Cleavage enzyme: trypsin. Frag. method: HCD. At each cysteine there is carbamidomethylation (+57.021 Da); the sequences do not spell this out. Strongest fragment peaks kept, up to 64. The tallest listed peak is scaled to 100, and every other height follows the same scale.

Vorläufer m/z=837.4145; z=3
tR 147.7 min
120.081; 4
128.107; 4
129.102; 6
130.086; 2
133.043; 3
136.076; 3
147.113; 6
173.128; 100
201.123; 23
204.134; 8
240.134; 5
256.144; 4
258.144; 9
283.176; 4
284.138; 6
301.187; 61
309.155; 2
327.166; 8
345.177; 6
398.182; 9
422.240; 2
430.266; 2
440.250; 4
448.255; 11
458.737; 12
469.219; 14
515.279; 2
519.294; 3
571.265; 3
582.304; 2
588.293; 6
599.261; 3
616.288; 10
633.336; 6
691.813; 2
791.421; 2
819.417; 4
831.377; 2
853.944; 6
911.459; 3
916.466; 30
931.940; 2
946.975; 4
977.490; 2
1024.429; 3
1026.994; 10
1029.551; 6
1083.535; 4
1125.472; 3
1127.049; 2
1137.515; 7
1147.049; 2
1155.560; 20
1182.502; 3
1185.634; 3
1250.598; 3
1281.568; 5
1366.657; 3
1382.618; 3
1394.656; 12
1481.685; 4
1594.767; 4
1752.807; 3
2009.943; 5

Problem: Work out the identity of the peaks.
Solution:
147.11: y1
204.13: y2
301.19: y3
448.26: y4
519.29: y5
633.34: y6
819.42: y7
916.47: y8
458.74: y8 2+
1029.55: y9
515.28: y9 2+
1185.63: y11
853.94: y15 2+
911.46: y16 2+
946.98: y17 2+
1026.99: y18 2+
1083.54: y19 2+
1127.05: y20 2+
1155.56: y21 2+
201.12: b2
258.14: b3
345.18: b4
1382.62: b13
691.81: b13 2+
1481.69: b14
1594.77: b15
129.10: y1-H2O
130.09: y1-NH3
283.18: y3-H2O
1147.05: y21-NH3 2+
240.13: b3-H2O
327.17: b4-H2O
440.25: b5-H2O
173.13: a2
256.14: internal PW-CO
284.14: internal PW
398.18: internal PWN
469.22: internal PWNA
616.29: internal PWNAF
120.08: immonium F
133.04: immonium C(cam)
136.08: immonium Y

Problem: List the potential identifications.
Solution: SIGSLCADARMYGVLPWNAFPGK, 99%

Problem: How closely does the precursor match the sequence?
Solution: That is an error of -1.2 ppm, since the calculated m/z is 837.4155.

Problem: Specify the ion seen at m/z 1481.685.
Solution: The identity of the m/z 1481.685 peak is b14: the first 14 residues (SIGSLCADARMYGV), charge 1+.

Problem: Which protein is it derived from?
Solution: Myelin proteolipid protein (PLP1, P60201), residues 196 to 218.

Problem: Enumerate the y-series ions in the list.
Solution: y1, y2, y3, y4, y5, y6, y7, y8, y9, y11, y15, y16, y17, y18, y19, y20 and y21.